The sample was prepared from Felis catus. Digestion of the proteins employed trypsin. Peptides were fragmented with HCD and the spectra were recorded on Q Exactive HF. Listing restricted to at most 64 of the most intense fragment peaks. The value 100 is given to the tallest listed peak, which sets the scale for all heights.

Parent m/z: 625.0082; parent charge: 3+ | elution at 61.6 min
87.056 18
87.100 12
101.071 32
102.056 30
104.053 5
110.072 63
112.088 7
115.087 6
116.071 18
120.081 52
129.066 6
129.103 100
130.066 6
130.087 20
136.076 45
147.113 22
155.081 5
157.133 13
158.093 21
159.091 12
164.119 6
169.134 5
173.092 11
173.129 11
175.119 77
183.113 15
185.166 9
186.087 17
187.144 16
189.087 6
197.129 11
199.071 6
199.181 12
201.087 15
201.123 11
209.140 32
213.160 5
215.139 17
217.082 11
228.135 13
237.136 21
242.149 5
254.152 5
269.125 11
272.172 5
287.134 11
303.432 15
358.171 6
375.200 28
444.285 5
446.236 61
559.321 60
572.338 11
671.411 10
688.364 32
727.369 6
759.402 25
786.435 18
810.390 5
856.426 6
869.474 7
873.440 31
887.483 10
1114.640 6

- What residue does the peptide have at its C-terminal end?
  It is arginine (R).

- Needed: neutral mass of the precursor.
  M = (m/z − 1.00728) × 3 = 1872.003 Da.

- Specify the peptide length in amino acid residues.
  17 amino acid residues.

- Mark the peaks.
  175.119 is y1 +R, 375.200 is y3 +AE, 446.236 is y4 +A, 559.321 is y5 +L, 688.364 is y6 +E, 759.402 is y7 +A, 873.440 is y8 +N, 444.285 is b4, 572.338 is b5 +Q, 671.411 is b6 +V, 786.435 is b7 +D, 887.483 is b8 +T, 158.093 is y1-NH3, 287.134 is y2-NH3, 358.171 is y3-NH3, 856.426 is y8-NH3, 869.474 is b8-H2O, 87.056 is imm(N), 101.071 is imm(Q), 102.056 is imm(E), 112.088 is imm(R-NH3)

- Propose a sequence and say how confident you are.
  KTTLQVDTLNAELAAER [high, 99%]

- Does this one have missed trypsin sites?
  1 missed, following K1.